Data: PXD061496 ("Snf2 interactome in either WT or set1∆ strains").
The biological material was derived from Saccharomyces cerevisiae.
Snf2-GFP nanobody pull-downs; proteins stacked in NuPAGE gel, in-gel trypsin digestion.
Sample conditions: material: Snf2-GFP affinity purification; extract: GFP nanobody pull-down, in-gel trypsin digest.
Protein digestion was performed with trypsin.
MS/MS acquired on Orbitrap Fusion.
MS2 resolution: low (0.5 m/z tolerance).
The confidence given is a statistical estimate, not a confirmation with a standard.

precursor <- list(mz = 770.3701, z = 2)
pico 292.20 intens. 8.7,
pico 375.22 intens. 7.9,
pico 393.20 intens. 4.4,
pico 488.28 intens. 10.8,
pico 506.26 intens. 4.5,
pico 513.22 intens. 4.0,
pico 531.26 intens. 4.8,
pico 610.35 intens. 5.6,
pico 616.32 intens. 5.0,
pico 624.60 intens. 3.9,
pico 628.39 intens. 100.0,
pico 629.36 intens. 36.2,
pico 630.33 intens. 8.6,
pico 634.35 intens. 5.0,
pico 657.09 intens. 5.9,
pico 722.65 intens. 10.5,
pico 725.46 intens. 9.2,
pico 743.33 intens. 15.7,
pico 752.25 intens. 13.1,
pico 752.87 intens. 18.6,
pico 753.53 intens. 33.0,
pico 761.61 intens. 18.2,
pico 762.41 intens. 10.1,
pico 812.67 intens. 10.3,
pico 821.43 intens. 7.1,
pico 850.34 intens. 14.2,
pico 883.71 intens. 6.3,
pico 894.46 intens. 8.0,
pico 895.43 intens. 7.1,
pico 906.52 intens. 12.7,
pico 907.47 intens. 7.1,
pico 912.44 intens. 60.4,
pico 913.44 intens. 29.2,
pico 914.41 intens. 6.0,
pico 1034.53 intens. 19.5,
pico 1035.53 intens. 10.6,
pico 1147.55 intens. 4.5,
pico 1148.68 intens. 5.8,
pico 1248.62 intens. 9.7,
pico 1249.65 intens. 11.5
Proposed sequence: YQTIQYDPPE[Carbamidomethyl]TK
ID confidence: 70%
Observed mass: 1538.726 Da
Explained peaks: y4 at 531.26, y5 at 628.39, y6 at 743.33, y7 at 906.52, y8 at 1034.53, y9 at 1147.55, y10 at 1248.62, b2 at 292.20, b3 at 393.20, b4 at 506.26, b5 at 634.35, b7 at 912.44, y4-H2O at 513.22, y5-H2O at 610.35, y6-H2O at 725.46, b3-H2O at 375.22, b4-H2O at 488.28, b5-H2O at 616.32, b7-H2O at 894.46, prec-H2O 2+ at 761.61, y5 M+1 at 629.36, y7 M+1 at 907.47, b7 M+1 at 913.44, y8 M+1 at 1035.53